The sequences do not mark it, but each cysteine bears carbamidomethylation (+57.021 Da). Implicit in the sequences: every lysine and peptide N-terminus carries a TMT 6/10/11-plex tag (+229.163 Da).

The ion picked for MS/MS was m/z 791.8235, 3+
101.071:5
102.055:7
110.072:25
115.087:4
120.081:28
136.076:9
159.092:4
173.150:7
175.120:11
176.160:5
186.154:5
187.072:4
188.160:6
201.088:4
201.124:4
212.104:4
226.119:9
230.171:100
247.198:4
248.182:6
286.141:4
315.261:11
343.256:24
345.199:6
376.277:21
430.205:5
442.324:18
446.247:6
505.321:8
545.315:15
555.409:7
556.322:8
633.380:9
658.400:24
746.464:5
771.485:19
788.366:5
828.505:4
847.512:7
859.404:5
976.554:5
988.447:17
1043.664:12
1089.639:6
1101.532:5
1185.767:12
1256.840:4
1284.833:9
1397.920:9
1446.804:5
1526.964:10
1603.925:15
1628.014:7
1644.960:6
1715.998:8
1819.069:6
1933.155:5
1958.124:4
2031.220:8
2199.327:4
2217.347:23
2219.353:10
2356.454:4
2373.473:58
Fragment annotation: 376.277 y1; 505.321 y2; 633.380 y3; 746.464 y4; 847.512 y5; 976.554 y6; 1089.639 y7; 1819.069 y12; 2031.220 y14; 343.256 b1; 442.324 b2; 555.409 b3; 828.505 b6; 1185.767 b7; 1284.833 b8; 1397.920 b9; 1526.964 b10; 1628.014 b11; 315.261 a1; 1256.840 a8; 2373.473 p; 101.071 immonium Q; 102.055 immonium E; 230.171 intact tag
Proposed sequence: LVLSGEKVLETLQEK (very high, 99%)
PTMs: only the fixed ones; Formula: C99[13C]12H192N21[15N]3O31; Theoretical neutral mass: 2372.4499 Da; Matched intensity: 50%; From protein: Glutamate--cysteine ligase catalytic subunit (GCLC, P48506); Measured neutral mass: 2372.449 Da

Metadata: The sample comes from Homo sapiens. The peptides result from digestion with trypsin. Spectrometer: Q Exactive HF-X. Fragment m/z values are singly charged equivalents where a charge could be assigned, and as recorded otherwise.